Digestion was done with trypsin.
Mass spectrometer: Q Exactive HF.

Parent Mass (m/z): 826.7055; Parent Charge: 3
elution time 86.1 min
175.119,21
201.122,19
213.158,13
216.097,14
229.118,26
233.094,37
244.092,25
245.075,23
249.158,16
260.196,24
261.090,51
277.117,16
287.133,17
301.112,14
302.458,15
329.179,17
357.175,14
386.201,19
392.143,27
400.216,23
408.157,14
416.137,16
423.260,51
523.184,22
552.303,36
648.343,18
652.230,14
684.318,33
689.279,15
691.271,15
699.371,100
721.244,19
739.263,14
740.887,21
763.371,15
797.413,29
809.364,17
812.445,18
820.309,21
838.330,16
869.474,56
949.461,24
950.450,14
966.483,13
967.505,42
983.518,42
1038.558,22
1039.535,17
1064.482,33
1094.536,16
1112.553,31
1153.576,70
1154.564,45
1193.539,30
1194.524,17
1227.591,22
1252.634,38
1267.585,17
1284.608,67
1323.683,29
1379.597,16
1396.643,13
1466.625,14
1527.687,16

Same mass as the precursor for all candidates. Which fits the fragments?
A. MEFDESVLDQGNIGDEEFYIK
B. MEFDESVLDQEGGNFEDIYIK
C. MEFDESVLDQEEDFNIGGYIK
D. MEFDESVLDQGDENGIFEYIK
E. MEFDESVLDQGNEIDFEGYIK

D: MEFDESVLDQGDENGIFEYIK.

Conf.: high
Fragment ions:
* 260.196 = y2
* 423.260 = y3
* 552.303 = y4
* 699.371 = y5
* 812.445 = y6
* 869.474 = y7
* 983.518 = y8
* 1112.553 = y9
* 1227.591 = y10
* 1284.608 = y11
* 1527.687 = y13
* 261.090 = b2
* 408.157 = b3
* 523.184 = b4
* 652.230 = b5
* 739.263 = b6
* 838.330 = b7
* 966.483 = y8-NH3
* 1094.536 = y9-H2O
* 1267.585 = y11-NH3
* 721.244 = b6-H2O
* 820.309 = b7-H2O
* 233.094 = a2
* 213.158 = internal VL
* 216.097 = internal DQ-CO
* 229.118 = internal LD
* 244.092 = internal DQ
* 245.075 = internal DE
* 277.117 = internal EF
* 301.112 = internal DQG
* 357.175 = internal LDQ
* 392.143 = internal EFD
* 416.137 = internal DQGD
Looks chimeric with: ISQAVDAGIIFSTDSK [z=2] - b2 201.122, b3 329.179, b4 400.216, y6 684.318, y9 967.505, y11 1153.576, y12 1252.634, y13 1323.683